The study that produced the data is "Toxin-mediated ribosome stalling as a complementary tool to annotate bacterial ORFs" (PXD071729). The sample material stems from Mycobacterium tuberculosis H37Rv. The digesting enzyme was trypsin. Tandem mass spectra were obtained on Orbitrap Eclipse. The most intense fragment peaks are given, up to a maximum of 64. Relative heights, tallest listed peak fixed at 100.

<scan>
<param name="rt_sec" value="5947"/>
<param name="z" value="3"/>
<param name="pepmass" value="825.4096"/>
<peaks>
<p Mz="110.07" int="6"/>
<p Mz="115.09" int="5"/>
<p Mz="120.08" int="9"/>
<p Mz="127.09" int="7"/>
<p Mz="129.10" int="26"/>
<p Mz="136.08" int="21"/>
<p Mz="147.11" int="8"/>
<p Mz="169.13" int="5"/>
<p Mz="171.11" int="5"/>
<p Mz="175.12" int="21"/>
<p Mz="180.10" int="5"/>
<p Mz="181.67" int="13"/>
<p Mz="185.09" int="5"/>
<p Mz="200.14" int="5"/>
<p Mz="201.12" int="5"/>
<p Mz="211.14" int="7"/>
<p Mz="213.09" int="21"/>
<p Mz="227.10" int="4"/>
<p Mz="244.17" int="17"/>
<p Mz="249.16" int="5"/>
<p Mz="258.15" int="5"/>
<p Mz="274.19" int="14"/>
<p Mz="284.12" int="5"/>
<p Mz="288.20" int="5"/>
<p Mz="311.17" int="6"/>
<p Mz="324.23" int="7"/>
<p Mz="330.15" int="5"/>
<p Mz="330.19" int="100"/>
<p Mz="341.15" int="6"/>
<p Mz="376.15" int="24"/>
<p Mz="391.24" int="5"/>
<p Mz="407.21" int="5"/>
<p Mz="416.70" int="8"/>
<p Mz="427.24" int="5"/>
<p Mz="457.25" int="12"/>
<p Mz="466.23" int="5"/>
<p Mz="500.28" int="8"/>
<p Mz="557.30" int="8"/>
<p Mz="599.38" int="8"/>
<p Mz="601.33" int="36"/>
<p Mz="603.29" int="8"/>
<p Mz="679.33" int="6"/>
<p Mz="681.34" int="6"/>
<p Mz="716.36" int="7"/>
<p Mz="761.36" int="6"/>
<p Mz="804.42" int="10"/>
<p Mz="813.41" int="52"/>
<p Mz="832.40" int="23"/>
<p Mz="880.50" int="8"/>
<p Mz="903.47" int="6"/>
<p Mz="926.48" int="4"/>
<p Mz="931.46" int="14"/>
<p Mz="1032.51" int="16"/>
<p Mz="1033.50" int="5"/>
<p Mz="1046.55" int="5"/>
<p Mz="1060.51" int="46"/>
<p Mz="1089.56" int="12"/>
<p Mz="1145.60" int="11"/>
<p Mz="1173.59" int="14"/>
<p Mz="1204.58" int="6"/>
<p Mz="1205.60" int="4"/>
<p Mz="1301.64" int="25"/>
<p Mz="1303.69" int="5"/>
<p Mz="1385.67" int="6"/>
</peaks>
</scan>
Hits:
1. YRPADSAAVELPDYLPDTPEVR: confident
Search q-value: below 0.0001
From protein: Probable sulfatase (atsG, Q6MX51)
Residues: 172-193
Species: Mycobacterium tuberculosis
Peaks accounted for:
813.41	y_7
1060.51	b_10
601.33	y_5
1301.64	y_11
376.15	int. PDY
832.40	b_8
136.08	Y immonium
175.12	y_1
213.09	int. PD
1032.51	a_10
1173.59	b_11
931.46	b_9
274.19	y_2
1089.56	y_9
1145.60	a_11
416.70	b_8(2+)
603.29	b_5
500.28	y_4
211.14	int. LP
716.36	y_6
1204.58	y_10
903.47	a_9
761.36	b_7
1385.67	b_13
466.23	b_9(2+)
407.21	y_7(2+)
185.09	int. PD-28
171.11	int. AV
284.12	int. PAD
227.10	int. PE